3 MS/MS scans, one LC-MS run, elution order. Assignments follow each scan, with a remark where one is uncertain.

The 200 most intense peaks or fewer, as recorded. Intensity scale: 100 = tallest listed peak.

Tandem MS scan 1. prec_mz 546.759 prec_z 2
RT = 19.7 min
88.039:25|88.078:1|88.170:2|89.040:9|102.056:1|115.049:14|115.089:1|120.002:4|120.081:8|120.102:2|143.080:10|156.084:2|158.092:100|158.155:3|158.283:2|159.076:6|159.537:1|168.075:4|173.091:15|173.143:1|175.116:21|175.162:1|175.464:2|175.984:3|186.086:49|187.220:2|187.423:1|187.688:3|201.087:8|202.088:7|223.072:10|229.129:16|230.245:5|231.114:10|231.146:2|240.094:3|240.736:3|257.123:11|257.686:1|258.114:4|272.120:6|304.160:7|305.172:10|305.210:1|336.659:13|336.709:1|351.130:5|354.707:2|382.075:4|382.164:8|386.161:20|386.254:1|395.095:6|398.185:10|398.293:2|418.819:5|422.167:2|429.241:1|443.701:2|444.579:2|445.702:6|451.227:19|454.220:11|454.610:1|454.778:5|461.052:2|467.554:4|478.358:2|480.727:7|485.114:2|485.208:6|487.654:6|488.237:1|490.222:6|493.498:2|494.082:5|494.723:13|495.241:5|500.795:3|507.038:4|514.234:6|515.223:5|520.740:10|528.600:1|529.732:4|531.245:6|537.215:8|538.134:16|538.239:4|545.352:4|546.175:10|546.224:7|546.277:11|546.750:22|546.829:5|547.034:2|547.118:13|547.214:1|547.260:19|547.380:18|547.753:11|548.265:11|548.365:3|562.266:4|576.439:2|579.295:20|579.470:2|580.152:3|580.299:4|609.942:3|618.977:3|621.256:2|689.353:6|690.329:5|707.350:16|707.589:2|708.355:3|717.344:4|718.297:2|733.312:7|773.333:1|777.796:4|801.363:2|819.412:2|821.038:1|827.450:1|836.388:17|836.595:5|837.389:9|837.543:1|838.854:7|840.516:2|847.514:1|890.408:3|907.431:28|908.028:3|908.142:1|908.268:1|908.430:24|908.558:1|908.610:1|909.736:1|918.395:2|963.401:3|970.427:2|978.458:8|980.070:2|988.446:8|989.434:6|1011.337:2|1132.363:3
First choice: NAAEQQFER
Probability: 0.99
PTMs: none
Protein match: Poly(3-hydroxyalkanoate) polymerase subunit PhaE (phaE, I3R9Z3)
Taxon: Haloferax mediterranei
Peak labels:
imm(F): 120.081
int. AA: 143.080
a(2): 158.092
b(2)-H2O: 168.075
int. AE-CO: 173.091
y(1): 175.116
b(2): 186.086
int. AE: 201.087
a(3): 229.129
b(3)-NH3: 240.094
b(3): 257.123
y(2): 304.160
b(4): 386.161
y(7)-NH3^2: 445.702
y(3): 451.227
y(7)^2: 454.220
y(8)-H2O^2: 480.727
b(5): 514.234
precursor-NH3^2: 538.239
y(4)-NH3: 562.266
y(4): 579.295
y(4) iso1: 580.299
y(5)-NH3: 690.329
y(5): 707.350
y(5) iso1: 708.355
y(6): 836.388
y(6) iso1: 837.389
y(7)-NH3: 890.408
y(7): 907.431
b(8): 918.395
y(8): 978.458

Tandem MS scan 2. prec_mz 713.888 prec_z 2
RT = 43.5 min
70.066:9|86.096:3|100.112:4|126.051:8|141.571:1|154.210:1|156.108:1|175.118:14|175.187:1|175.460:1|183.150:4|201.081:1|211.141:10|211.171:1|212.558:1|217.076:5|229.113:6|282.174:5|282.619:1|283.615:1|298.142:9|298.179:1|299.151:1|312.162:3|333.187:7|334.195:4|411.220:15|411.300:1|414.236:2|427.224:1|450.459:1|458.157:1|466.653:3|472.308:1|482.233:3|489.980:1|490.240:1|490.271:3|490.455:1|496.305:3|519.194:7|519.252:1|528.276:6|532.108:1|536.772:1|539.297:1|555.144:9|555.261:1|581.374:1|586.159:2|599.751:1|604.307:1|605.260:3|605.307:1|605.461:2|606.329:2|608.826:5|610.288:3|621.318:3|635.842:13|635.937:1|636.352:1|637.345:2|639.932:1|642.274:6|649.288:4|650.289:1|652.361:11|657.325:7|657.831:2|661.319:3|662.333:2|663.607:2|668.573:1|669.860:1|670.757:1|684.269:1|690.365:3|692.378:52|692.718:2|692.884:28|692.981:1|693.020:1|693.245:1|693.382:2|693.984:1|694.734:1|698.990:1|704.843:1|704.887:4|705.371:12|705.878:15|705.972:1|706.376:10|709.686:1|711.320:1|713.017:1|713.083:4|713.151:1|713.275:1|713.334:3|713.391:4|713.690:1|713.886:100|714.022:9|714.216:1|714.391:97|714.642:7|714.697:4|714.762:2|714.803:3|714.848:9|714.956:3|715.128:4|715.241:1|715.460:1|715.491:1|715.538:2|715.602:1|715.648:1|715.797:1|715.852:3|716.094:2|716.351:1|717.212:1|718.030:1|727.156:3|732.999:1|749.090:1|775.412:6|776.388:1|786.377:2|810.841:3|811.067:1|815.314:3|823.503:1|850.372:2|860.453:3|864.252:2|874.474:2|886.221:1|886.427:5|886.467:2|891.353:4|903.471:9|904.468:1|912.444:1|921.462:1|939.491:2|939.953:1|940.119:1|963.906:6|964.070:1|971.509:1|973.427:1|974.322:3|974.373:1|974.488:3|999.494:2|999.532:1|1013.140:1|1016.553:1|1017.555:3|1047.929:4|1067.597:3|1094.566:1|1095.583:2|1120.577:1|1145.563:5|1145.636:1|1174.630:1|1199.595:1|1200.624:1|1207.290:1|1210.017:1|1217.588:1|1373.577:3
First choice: LPAEIQK[Carbamyl]DGVSAR
Probability: 0.90
PTMs: carbamylation on K7
Protein match: Heat-shock protein Hsp20 (hsp20, I3R9S2)
Taxon: Haloferax mediterranei
Peak labels:
imm(P): 70.066
imm(L/I): 86.096
y(1): 175.118
a(2): 183.150
b(2): 211.141
y(3): 333.187
b(4): 411.220
int. IQK[Carbamyl]D: 528.276
y(6): 604.307
y(6) iso1: 605.307
y(11)^2: 608.826
b(6): 652.361
precursor-H2O^2: 704.887
precursor-NH3^2: 705.371
precursor-NH3^2 iso1: 705.878
precursor-NH3^2 iso2: 706.376
precursor^2: 713.886
precursor^2 iso1: 714.391
y(7): 775.412
y(8)-NH3: 886.427
y(8): 903.471
y(8) iso1: 904.468
b(8)-NH3: 921.462
y(9)-NH3: 999.532
y(9): 1016.553
b(10): 1094.566
y(11)-NH3: 1199.595

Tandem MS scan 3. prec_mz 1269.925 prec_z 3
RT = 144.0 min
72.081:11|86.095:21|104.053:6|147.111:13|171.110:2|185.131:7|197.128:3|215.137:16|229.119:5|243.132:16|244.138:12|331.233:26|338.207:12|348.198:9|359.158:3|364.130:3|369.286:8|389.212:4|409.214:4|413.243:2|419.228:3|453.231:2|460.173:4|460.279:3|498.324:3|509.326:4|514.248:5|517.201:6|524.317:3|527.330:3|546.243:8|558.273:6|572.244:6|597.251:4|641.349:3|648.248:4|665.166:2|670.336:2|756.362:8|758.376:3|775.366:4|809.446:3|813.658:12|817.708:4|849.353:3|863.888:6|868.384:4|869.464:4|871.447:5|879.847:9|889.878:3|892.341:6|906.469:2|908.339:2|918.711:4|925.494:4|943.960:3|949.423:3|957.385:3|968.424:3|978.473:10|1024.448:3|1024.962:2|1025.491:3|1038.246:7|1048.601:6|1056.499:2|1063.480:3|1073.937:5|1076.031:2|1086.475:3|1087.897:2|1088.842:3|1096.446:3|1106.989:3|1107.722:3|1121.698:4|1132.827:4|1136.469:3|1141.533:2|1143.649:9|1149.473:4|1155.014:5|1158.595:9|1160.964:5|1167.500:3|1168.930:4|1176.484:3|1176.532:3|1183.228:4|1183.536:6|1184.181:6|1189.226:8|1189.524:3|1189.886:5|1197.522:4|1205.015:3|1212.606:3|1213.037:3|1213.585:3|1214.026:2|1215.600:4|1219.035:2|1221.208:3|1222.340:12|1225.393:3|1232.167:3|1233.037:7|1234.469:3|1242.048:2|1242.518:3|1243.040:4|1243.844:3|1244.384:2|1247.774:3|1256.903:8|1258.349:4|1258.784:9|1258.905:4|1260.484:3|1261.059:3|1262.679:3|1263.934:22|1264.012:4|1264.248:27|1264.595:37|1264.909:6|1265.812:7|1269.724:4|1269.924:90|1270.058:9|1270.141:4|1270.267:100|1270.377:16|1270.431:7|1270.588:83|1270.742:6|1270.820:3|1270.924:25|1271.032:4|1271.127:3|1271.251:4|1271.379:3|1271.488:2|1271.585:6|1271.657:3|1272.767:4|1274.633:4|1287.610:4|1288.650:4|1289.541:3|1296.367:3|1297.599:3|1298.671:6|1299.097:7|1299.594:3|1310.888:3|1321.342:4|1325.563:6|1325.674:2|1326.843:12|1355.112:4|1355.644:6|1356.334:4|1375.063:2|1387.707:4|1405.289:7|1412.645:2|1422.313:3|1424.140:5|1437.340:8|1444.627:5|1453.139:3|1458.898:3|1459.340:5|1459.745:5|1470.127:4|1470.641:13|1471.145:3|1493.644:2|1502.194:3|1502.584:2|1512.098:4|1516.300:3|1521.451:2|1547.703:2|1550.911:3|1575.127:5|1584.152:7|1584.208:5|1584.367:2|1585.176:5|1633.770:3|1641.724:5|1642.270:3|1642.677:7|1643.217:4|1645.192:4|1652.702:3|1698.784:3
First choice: ELLGLDDIDDILGQIDEAAEMNVEQLEQEAEAIK and a calcium ion in place of two protons (+37.947 Da), position not fixed by the fragments
Probability: 0.40
Alternative assignments: none of these [0.60]
Peak labels:
imm(V): 72.081
imm(L/I): 86.095
imm(M): 104.053
y(1): 147.111
a(2): 215.137
b(2): 243.132
y(3): 331.233
b(3)-H2O: 338.207
b(4): 413.243
y(4): 460.279
b(6): 641.349
b(7): 756.362
b(8): 869.464
y(10): 1158.595
y(21)-NH3^2: 1205.015
b(11): 1212.606
y(22)-H2O^2: 1233.037
y(22)^2: 1242.048
precursor-H2O^3: 1263.934
precursor-NH3^3: 1264.248
precursor^3: 1269.924
precursor^3 iso1: 1270.267
b(12): 1325.674
y(24)^2: 1355.112
y(25)^2: 1412.645
y(28)^2: 1584.208
y(29)^2: 1641.724

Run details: The specimen is from Haloferax mediterranei ATCC 33500. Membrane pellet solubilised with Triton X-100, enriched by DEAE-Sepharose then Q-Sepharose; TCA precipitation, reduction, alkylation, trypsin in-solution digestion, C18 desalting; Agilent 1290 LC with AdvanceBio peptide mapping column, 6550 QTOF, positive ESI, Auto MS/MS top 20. Recorded for this sample: strain: R-4 (ATCC 33500); material: membrane fraction (detergent micelles); genotype: wild type; treatment: anaerobic with 50 mM nitrate (denitrifying); time: 6 days anaerobic incubation; medium: 20% salt water with 0.5% yeast extract; extract: Triton X-100 solubilised membrane proteins; method: reversed-phase peptide LC, positive ESI QTOF, Auto MS/MS. Digest: trypsin. The spectra were recorded with CID fragmentation.